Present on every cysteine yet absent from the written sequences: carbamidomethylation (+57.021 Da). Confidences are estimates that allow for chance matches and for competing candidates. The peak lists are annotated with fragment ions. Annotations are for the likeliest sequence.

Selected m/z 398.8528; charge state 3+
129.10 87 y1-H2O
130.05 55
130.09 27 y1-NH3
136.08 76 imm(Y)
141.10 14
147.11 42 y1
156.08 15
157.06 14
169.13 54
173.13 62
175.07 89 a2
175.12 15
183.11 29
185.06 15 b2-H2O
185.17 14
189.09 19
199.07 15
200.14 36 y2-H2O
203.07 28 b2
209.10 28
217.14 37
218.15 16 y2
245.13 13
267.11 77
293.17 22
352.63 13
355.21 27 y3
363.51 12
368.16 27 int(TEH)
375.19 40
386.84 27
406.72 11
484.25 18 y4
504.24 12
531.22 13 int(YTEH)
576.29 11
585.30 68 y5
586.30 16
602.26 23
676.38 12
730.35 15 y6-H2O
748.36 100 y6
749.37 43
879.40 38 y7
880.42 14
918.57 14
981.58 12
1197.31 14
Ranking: {"DSIMYTEHAK": 0.99}
Modified residues: none | Monoisotopic mass: 1193.5387 Da | Matched intensity: 49% | Bonds covered: 8 of 9 | Stretches of unproven order: D1-S2

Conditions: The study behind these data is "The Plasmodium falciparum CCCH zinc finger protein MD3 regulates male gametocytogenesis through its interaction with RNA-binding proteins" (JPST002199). Conditions of this sample: organism: Plasmodium falciparum. Proteins were subjected to digestion with trypsin. Fragmentation | HCD.